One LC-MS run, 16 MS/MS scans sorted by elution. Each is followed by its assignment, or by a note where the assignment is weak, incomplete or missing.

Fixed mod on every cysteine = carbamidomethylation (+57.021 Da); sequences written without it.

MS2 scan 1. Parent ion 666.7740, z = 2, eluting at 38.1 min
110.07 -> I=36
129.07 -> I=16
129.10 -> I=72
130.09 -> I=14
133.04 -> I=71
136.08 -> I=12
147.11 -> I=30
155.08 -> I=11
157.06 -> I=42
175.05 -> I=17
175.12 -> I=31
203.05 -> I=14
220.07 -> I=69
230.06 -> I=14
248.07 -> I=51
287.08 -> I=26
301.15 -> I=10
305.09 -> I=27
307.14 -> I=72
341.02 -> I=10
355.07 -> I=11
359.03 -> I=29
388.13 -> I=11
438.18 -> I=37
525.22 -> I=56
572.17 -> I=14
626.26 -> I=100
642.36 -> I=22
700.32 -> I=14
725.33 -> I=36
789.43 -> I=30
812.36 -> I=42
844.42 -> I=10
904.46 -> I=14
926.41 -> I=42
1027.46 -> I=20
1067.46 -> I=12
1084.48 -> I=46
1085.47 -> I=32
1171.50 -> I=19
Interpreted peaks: 175.12 y1 | 700.32 y5 | 926.41 y7-NH3 | 110.07 imm. H | 133.04 imm. C(cam)
Peptide call: GCGNGWVCEHR via the M+1 peak, 0.35 / ICHHSGDSMCK via the M+1 peak, 0.25
Neutral mass: 1331.533 Da (M+1 peak)

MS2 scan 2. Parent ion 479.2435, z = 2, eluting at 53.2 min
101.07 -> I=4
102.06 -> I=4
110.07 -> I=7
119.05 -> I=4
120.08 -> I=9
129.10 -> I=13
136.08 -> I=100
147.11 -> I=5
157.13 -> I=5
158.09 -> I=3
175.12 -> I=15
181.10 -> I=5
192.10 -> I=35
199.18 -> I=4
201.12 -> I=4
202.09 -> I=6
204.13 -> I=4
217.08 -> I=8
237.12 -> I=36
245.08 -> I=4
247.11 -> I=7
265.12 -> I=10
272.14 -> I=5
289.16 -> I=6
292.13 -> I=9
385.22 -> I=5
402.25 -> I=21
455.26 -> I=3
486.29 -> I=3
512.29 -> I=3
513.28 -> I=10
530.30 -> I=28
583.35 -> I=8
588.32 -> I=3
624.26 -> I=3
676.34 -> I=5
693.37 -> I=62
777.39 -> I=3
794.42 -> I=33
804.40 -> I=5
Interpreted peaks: 175.12 y1 | 289.16 y2 | 402.25 y3 | 530.30 y4 | 693.37 y5 | 794.42 y6 | 265.12 b2 | 158.09 y1-NH3 | 272.14 y2-NH3 | 385.22 y3-NH3 | 512.29 y4-H2O | 513.28 y4-NH3 | 676.34 y5-NH3 | 777.39 y6-NH3 | 247.11 b2-H2O | 237.12 a2 | 292.13 internal YQ | 101.07 imm. Q | 136.08 imm. Y
Peptide call: YTYQLNR, 0.99
Elemental formula: C43H64N12O13
Monoisotopic mass: 956.4716 Da
Cleavages seen: 6 of 6
Neutral mass: 956.472 Da
Peptide ends: one end was not made by the enzyme

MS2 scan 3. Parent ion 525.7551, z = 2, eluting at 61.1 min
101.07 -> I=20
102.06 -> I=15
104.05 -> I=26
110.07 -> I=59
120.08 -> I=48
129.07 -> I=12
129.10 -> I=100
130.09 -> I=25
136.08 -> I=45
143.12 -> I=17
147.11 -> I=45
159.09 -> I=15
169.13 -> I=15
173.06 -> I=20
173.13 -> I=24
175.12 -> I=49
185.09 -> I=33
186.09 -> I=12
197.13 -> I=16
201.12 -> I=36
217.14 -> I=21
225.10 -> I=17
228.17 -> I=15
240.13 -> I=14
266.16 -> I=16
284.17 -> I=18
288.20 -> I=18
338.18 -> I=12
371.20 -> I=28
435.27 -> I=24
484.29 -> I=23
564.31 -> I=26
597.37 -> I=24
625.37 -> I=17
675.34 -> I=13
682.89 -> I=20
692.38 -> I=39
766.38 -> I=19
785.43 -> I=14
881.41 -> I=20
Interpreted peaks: 175.12 y1 | 288.20 y2 | 435.27 y3 | 564.31 y4 | 692.38 y5 | 173.06 b2 | 675.34 y5-NH3 | 338.18 y5-NH3 2+ | 101.07 imm. Q | 102.06 imm. E | 120.08 imm. F
Peptide call: DGGQQEFLR via the M+1 peak, 0.99
Elemental formula: C44H68N14O16
Monoisotopic mass: 1048.4938 Da
Cleavages seen: 6 of 8
Neutral mass: 1049.496 Da (M+1 peak)

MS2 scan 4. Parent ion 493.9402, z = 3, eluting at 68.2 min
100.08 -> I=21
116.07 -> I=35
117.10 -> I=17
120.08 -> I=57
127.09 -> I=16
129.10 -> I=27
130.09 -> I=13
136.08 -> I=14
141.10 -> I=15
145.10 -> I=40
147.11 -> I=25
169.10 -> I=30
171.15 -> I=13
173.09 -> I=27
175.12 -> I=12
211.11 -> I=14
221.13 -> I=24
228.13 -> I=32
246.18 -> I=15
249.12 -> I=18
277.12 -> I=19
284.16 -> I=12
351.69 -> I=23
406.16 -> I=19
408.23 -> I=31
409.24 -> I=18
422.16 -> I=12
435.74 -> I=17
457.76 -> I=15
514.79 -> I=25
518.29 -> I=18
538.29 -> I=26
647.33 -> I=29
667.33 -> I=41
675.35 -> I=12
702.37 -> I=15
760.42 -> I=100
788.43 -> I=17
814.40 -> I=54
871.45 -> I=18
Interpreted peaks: 116.07 y1 | 284.16 y3 | 702.37 b6 | 351.69 b6 2+ | 408.23 b7 2+ | 457.76 b8 2+ | 514.79 b9 2+ | 169.10 y2-H2O
Peptide call: HVHSLQLVNPAPAP, 0.90
Elemental formula: C67H106N20O18
Monoisotopic mass: 1478.7994 Da
Cleavages seen: 6 of 13
Neutral mass: 1478.799 Da
Peptide ends: one end was not made by the enzyme

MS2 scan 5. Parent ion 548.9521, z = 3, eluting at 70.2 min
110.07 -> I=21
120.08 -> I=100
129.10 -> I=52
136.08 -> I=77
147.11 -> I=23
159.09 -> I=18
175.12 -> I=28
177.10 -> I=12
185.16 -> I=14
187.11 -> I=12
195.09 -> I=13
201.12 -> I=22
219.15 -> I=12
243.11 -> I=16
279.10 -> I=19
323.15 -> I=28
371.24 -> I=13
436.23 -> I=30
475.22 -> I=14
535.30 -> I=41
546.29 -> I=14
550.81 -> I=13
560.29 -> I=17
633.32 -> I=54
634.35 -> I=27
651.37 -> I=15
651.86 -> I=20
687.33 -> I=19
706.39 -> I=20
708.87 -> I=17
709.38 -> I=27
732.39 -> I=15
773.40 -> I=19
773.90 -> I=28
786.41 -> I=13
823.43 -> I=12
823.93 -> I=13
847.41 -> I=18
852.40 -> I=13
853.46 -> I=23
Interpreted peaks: 147.11 y1 | 546.29 y5 | 633.32 y6 | 732.39 y7 | 847.41 y8 | 195.09 b2 | 323.15 b3 | 436.23 b4 | 535.30 b5 | 129.10 y1-H2O | 110.07 imm. H | 136.08 imm. Y
Peptide call: GHQLVVYDVSADNVK via the M+1 peak, 0.99
Elemental formula: C72H114N20O24
Monoisotopic mass: 1642.8315 Da
Cleavages seen: 9 of 14
Neutral mass: 1643.834 Da (M+1 peak)

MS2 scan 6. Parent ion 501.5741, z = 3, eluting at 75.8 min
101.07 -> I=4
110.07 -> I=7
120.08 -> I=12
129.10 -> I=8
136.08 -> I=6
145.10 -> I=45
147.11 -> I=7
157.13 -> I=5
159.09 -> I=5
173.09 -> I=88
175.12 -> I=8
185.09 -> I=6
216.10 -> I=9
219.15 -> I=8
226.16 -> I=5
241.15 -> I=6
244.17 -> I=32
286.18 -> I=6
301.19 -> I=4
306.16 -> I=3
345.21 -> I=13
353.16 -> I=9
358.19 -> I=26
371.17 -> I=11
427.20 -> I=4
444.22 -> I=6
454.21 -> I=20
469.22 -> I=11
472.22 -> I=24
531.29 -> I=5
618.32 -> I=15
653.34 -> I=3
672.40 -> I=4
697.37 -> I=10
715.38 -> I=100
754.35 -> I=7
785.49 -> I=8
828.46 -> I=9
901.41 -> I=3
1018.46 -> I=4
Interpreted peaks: 175.12 y1 | 306.16 y2 | 469.22 y3 | 653.34 y5 | 157.13 a2 | 110.07 imm. H | 136.08 imm. Y
Peptide call: LAYHSYDAIYMR, 0.80
Neutral mass: 1501.700 Da

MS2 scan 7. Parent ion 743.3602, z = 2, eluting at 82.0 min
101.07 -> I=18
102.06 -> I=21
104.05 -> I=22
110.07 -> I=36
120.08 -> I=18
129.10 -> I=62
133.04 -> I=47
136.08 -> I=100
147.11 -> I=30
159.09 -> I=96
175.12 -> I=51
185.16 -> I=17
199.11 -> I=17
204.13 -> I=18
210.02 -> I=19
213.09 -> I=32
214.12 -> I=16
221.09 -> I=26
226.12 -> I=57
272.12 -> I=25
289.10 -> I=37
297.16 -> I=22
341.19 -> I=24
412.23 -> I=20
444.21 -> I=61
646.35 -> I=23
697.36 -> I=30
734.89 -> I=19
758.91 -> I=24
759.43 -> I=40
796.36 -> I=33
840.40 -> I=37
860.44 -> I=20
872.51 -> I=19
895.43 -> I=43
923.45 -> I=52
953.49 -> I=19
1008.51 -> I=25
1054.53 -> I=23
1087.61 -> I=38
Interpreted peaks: 147.11 y1 | 796.36 y7 | 895.43 y8 | 129.10 y1-H2O | 101.07 imm. Q | 104.05 imm. M | 120.08 imm. F | 133.04 imm. C(cam)
Peptide call: TACQKVMNDAFAK via the M+2 peak, 0.60
Neutral mass: 1484.706 Da (M+2 peak)

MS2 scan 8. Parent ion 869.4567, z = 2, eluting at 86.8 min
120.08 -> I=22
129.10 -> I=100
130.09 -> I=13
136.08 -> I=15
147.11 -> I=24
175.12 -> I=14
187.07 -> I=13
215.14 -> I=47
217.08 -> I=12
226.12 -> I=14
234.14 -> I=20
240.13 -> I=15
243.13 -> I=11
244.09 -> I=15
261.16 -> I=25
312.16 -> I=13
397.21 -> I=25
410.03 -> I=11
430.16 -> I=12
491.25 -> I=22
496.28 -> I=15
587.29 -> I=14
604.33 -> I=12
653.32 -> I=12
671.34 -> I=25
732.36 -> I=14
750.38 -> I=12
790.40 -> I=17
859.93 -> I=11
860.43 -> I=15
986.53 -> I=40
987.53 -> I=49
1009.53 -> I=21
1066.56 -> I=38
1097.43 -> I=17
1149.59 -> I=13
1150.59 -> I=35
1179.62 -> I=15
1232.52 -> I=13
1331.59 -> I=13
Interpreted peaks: 147.11 y1 | 234.14 y2 | 397.21 y3 | 496.28 y4 | 1066.56 y10 | 187.07 b2 | 430.16 b4 | 671.34 b6 | 1009.53 b10 | 129.10 y1-H2O | 130.09 y1-NH3 | 653.32 b6-H2O | 859.93 precursor-H2O 2+ | 860.43 precursor-NH3 2+ | 226.12 internal GPA | 136.08 imm. Y
Peptide call: GEQDKLGPALTMVYSK via the M+1 peak, 0.90
Elemental formula: C76H125N19O25S
Monoisotopic mass: 1735.8815 Da
Cleavages seen: 8 of 15
Neutral mass: 1736.899 Da (M+1 peak)

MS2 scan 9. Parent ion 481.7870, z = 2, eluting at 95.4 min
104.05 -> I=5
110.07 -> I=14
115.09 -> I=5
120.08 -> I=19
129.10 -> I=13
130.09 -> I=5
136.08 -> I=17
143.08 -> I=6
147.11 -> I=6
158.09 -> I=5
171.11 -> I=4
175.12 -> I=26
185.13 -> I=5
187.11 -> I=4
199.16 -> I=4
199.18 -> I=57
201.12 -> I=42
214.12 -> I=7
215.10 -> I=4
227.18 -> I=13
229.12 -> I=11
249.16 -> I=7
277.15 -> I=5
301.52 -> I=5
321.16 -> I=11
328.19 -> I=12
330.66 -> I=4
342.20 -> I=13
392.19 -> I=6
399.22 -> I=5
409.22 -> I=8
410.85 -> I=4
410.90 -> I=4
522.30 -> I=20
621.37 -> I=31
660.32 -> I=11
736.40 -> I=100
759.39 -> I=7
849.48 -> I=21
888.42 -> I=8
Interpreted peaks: 175.12 y1 | 409.22 y3 | 522.30 y4 | 621.37 y5 | 736.40 y6 | 849.48 y7 | 227.18 b2 | 342.20 b3 | 158.09 y1-NH3 | 321.16 y2-NH3 | 392.19 y3-NH3 | 199.18 a2 | 185.13 internal LA | 187.11 internal DV-CO | 201.12 internal ID-CO | 215.10 internal DV | 229.12 internal ID | 328.19 internal IDV | 399.22 internal DVLA | 136.08 imm. Y
Peptide call: IIDVLAYR, 0.99
Elemental formula: C45H75N11O12
Monoisotopic mass: 961.5597 Da
Cleavages seen: 6 of 7
Neutral mass: 961.559 Da
Peptide ends: one end was not made by the enzyme

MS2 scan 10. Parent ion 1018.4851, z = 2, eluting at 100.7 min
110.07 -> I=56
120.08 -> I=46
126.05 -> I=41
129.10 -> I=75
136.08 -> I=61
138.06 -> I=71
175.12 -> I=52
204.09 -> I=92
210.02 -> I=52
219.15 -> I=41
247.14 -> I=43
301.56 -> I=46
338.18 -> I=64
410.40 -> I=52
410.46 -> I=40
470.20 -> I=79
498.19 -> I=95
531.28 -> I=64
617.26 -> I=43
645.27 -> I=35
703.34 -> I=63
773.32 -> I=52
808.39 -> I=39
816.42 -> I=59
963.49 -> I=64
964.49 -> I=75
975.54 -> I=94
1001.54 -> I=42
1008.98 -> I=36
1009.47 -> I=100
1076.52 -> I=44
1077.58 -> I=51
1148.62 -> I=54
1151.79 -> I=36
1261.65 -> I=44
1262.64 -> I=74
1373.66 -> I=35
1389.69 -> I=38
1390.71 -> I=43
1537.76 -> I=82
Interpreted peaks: 175.12 y1 | 531.28 y4 | 703.34 y6 | 816.42 y7 | 963.49 y8 | 1262.64 y11 | 1390.71 y12 | 1537.76 y13 | 498.19 b5 | 645.27 b6 | 773.32 b7 | 1373.66 y12-NH3 | 470.20 a5 | 1008.98 precursor-H2O 2+ | 1009.47 precursor-NH3 2+ | 110.07 imm. H | 120.08 imm. F
Peptide call: DTSGHFQN(deam)ALFLGDVQER via the M+1 peak, 0.65 / DTSGHFQ(deam)NALFLGDVQER via the M+1 peak, 0.15 / DTSGHFQNALFLGDVQER via the M+2 peak, 0.05
Neutral mass: 2034.956 Da (M+1 peak)

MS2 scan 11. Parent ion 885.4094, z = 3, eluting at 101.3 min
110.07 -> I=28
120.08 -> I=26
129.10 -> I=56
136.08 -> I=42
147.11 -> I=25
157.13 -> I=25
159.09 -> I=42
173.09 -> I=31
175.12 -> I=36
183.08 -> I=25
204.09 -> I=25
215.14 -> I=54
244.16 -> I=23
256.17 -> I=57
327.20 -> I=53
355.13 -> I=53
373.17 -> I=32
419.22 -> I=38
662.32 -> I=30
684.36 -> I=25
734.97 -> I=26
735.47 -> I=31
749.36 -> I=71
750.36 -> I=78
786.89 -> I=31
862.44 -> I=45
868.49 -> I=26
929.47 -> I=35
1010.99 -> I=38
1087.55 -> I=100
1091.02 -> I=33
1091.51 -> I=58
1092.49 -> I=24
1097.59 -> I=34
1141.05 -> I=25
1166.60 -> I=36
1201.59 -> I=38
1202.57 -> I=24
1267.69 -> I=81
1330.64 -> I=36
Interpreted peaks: 147.11 y1 | 1166.60 y10 | 786.89 y13 2+ | 929.47 y16 2+ | 1010.99 y17 2+ | 1091.02 y18 2+ | 129.10 y1-H2O | 183.08 b2-H2O | 355.13 b4-H2O | 173.09 a2 | 120.08 imm. F | 136.08 imm. Y | 1091.51 y18 2+ M+1
Peptide call: EAGDVCYADVYKDGTGVCEFLRK via the M+2 peak, 0.90
Elemental formula: C114H174N30O39S2
Monoisotopic mass: 2651.1996 Da
Cleavages seen: 6 of 22
Neutral mass: 2653.206 Da (M+2 peak)

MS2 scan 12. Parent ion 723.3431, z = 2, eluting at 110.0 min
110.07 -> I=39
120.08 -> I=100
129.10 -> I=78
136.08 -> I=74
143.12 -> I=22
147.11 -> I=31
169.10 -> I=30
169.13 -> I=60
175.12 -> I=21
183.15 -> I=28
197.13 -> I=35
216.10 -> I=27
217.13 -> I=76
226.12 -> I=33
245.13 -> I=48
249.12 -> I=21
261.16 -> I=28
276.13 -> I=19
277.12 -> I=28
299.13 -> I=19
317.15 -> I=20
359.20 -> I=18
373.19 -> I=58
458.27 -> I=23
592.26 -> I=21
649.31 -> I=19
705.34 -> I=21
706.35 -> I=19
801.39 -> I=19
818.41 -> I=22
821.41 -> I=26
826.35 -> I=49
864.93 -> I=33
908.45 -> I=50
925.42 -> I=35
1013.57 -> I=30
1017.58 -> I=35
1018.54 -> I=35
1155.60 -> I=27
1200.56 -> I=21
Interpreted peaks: 147.11 y1 | 261.16 y2 | 592.26 y5 | 826.35 y7 | 925.42 y8 | 1200.56 y10 | 649.31 y11 2+ | 245.13 b2 | 706.35 b6 | 129.10 y1-H2O | 217.13 a2 | 373.19 internal PFQ | 120.08 imm. F
Peptide call: FPFQVSFSDENK via the M+1 peak, 0.99
Elemental formula: C67H93N15O21
Monoisotopic mass: 1443.6670 Da
Cleavages seen: 8 of 11
Neutral mass: 1444.672 Da (M+1 peak)

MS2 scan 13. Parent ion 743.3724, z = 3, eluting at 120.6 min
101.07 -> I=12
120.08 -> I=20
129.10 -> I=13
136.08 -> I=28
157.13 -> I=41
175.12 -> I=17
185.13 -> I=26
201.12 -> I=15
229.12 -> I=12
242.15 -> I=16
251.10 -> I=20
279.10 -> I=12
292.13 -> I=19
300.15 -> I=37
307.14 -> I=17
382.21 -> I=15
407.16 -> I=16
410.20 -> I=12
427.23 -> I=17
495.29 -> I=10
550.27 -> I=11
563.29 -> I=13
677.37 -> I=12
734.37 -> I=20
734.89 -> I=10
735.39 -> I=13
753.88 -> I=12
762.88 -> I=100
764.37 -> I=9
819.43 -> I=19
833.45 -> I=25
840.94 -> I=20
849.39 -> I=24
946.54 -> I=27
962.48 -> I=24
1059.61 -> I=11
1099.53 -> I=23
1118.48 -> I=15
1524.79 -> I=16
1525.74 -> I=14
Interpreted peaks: 175.12 y1 | 734.37 y6 | 849.39 y7 | 962.48 y8 | 1099.53 y9 | 550.27 y9 2+ | 762.88 y14 2+ | 819.43 y15 2+ | 185.13 b2 | 300.15 b3 | 753.88 y14-H2O 2+ | 157.13 a2 | 201.12 internal LS | 229.12 internal LD | 242.15 internal QL | 251.10 internal DY-CO | 279.10 internal DY | 292.13 internal YQ | 407.16 internal DYQ | 563.29 internal PGTGLH | 101.07 imm. Q | 136.08 imm. Y
Peptide call: ALDYQLPGTGLHLDLSE(me)SER, 0.20 / ALDYQLPGTGLHLDLSESE(me)R, 0.20
Neutral mass: 2227.095 Da

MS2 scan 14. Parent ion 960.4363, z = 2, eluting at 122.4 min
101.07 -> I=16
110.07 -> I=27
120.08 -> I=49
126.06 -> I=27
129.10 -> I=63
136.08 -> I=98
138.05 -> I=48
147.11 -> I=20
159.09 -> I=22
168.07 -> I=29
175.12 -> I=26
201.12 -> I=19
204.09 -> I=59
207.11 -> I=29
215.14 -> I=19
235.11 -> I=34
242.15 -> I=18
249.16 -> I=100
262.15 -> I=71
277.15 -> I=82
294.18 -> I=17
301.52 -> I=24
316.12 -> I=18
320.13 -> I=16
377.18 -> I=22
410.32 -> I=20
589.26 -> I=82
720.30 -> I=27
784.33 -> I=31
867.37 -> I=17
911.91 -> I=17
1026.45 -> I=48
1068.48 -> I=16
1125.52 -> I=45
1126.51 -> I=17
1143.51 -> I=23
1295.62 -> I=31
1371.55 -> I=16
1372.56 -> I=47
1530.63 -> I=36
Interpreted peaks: 175.12 y1 | 262.15 y2 | 377.18 y3 | 589.26 y5 | 720.30 y6 | 867.37 y7 | 1371.55 y12 | 277.15 b2 | 249.16 a2 | 201.12 internal IS | 101.07 imm. Q | 120.08 imm. F | 136.08 imm. Y | 1372.56 y12 M+1
Peptide call: YIISAGGDQFFMPDDSR via the M+1 peak, 0.90 / YIISAGGDQ(deam)FFMPDDSR, 0.10
Elemental formula: C85H123N21O28S
Monoisotopic mass: 1917.8567 Da
Cleavages seen: 8 of 16
Neutral mass: 1918.858 Da (M+1 peak)

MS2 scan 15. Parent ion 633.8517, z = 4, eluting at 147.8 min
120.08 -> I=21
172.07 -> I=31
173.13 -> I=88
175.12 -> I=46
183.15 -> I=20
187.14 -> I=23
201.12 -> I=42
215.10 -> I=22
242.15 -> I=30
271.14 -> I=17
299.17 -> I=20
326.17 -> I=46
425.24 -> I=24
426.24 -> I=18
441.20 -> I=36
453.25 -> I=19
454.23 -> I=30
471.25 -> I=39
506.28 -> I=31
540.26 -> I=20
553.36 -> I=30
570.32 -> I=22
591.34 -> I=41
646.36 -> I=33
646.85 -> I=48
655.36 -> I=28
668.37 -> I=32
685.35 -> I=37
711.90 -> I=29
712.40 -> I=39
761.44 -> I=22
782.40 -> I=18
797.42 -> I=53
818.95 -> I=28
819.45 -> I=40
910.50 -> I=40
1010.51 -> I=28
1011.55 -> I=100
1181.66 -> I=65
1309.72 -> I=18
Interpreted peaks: 175.12 y1 | 553.36 y4 | 668.37 y5 | 797.42 y6 | 910.50 y7 | 1011.55 y8 | 506.28 y8 2+ | 1181.66 y10 | 591.34 y10 2+ | 1309.72 y11 | 655.36 y11 2+ | 711.90 y12 2+ | 761.44 y13 2+ | 818.95 y14 2+ | 201.12 b2 | 471.25 b5 | 570.32 b6 | 685.35 b7 | 782.40 b8 | 1010.51 b10 | 646.36 y11-H2O 2+ | 646.85 y11-NH3 2+ | 453.25 b5-H2O | 454.23 b5-NH3 | 173.13 a2 | 172.07 internal GN | 215.10 internal VD | 242.15 internal IQ | 271.14 internal GNV | 299.17 internal IQG | 326.17 internal DPL | 425.24 internal VDPL | 441.20 internal DPLD | 712.40 y12 2+ M+1 | 819.45 y14 2+ M+1
Peptide call: SLGNVVDPLDVIQGITLEDLHKR via the M+1 peak, 0.99
Elemental formula: C111H187N31O36
Monoisotopic mass: 2530.3755 Da
Cleavages seen: 16 of 22
Neutral mass: 2531.378 Da (M+1 peak)

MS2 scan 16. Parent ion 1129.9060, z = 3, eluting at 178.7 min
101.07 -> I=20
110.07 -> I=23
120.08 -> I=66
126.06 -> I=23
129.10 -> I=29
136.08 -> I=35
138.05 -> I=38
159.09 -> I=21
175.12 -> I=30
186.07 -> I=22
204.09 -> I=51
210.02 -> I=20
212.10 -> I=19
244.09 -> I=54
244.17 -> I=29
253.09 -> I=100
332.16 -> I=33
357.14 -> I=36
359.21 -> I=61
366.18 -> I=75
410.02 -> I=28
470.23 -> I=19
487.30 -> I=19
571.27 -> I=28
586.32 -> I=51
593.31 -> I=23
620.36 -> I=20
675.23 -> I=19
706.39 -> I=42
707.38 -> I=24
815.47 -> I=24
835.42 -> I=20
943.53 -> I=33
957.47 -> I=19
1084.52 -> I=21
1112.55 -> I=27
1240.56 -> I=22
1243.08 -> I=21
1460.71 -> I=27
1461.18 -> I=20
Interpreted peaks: 175.12 y1 | 359.21 y3 | 487.30 y4 | 815.47 y7 | 943.53 y8 | 253.09 b2 | 366.18 b3 | 593.31 b5 | 706.39 b6 | 835.42 b7 | 244.09 internal QD | 101.07 imm. Q | 110.07 imm. H | 120.08 imm. F | 136.08 imm. Y
Peptide call: DHLLNIEEEFLQDVIDNEYIQSLQKPSR via the M+2 peak, 0.85
Elemental formula: C149H233N39O51
Monoisotopic mass: 3384.6838 Da
Cleavages seen: 10 of 27
Neutral mass: 3386.696 Da (M+2 peak)

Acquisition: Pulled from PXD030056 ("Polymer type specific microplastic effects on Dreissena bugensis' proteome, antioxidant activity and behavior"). Sample organism: Dreissena rostriformis bugensis. Digestive gland lysed in urea/thiourea/CHAPS buffer, sonicated, reduced, alkylated and trypsin-digested in solution; nano-LC on PepMap C18 (50 cm) with 170 min gradient; Q Exactive HF-X data-dependent acquisition, top 15. Sample conditions: material: digestive gland. Protein digestion was performed with trypsin. What were the spectra measured on? Q Exactive HF-X.